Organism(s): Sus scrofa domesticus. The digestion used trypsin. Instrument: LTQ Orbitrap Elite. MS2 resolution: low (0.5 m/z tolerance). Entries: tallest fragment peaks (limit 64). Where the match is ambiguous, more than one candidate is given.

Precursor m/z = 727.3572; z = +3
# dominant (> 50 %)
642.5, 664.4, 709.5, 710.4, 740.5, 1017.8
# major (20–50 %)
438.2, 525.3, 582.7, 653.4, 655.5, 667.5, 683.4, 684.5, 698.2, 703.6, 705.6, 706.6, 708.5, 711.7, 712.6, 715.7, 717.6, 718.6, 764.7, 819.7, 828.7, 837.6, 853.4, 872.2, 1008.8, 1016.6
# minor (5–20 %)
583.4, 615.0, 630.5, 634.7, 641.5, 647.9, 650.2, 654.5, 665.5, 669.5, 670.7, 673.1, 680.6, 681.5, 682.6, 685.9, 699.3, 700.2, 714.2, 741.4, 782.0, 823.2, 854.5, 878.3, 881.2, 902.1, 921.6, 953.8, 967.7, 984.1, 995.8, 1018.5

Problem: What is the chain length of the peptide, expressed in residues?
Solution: Peptide length = 19 residues.

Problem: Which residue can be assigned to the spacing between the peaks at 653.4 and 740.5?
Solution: Difference 87.1, in line with serine (S) (residue mass 87.0).

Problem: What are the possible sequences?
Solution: GDNAHLSIINEYLSQSYQK
Match confidence: 99%
Other candidates: -

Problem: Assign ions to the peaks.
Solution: 438.2 y3; 525.3 y4; 630.5 y10²⁺; 653.4 y5; 654.5 y5 M+1; 664.4 b12²⁺; 740.5 y6; 741.4 y6 M+1; 764.7 b14²⁺; 828.7 b15²⁺; 853.4 y7; 854.5 y7 M+1; 872.2 b16²⁺; 921.6 b9; 953.8 b17²⁺; 1016.6 y8; 1017.8 b18²⁺

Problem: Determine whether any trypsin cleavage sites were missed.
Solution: Count: 0.

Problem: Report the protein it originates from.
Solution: Ras GTPase-activating-like protein IQGAP1 (ZNF774, A0A8D1QUC7), residues 1295 to 1313 (not unique: other genes encoding it, 3).

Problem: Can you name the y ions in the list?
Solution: y3, y4, y5, y6, y7, y8 and y10.

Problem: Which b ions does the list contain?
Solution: b9, b12, b14, b15, b16, b17 and b18.